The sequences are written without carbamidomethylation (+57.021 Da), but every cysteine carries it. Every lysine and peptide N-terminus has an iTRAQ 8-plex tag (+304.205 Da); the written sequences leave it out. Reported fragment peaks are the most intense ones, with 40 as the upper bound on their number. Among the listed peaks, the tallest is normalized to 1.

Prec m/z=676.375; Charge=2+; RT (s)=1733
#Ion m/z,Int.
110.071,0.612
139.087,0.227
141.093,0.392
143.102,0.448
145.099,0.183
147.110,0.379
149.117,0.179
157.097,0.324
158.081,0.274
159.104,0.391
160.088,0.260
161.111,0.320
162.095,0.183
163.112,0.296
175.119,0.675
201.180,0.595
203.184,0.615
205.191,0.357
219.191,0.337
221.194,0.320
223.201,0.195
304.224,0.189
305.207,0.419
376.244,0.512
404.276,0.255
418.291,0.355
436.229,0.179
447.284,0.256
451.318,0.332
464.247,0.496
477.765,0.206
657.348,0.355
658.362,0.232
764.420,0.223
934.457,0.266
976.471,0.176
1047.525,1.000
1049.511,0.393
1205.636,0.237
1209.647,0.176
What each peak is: 175.119: y1 | 418.291: b1 | 464.247: y4 | 934.457: y8
Likeliest peptide: LQQVDTSTR (confidence 0.50) / none of these (confidence 0.50)
Neutral mass: 1350.735 Da

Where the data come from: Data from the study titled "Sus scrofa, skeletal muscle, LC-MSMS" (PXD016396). Organism: Sus scrofa domesticus. Conditions of this sample: run type: fraction series; strain: Duroc x Landrace x Large White crossbred; material: longissimus dorsi skeletal muscle; multiplexed diets: control (1.31% lysine), lysine deficiency (0.83% lysine), lysine rescue, pooled reference; fraction: 12. Proteins were digested with trypsin. Mass spectrometer: Orbitrap Fusion. Fragmentation method: HCD.